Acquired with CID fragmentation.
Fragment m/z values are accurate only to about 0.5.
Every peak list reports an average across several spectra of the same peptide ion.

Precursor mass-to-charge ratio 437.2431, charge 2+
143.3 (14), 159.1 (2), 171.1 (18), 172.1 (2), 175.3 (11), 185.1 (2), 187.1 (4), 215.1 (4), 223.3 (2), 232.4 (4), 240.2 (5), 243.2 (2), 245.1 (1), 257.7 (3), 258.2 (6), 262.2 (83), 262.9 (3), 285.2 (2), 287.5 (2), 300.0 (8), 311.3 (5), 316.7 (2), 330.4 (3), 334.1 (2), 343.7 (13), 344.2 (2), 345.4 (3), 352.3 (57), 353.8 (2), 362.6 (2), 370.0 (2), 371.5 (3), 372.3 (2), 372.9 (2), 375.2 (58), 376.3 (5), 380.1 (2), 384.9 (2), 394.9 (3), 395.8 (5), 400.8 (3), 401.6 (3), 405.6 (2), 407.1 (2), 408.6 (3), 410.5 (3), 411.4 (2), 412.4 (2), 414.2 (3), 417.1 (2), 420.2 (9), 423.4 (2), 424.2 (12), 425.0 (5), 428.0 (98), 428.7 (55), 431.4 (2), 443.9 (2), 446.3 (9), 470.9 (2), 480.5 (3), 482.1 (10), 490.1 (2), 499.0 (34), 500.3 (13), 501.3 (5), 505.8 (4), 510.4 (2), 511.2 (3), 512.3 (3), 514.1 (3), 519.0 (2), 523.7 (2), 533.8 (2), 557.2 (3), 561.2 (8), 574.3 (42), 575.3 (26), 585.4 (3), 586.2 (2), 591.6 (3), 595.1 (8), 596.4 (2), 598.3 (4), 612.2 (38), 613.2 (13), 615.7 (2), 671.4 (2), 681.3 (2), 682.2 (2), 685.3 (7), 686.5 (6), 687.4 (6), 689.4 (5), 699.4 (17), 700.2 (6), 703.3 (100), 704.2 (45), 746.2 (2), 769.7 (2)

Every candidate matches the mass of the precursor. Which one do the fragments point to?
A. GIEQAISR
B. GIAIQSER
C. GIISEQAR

Candidate A: GIEQAISR.

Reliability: 99%
Ion assignments: 703.3: y6, 262.2: y2, 375.2: y3, 352.3: y6(2+), 428.7: p-18(2+), 704.2: y6 M+1, 574.3: y5, 612.2: b6, 499.0: b5, 171.1: b2, 699.4: b7, 143.3: a2, 613.2: b6 M+1, 175.3: y1, 482.1: b5-17, 446.3: y4, 300.0: b3, 685.3: y6-18, 376.3: y3 M+1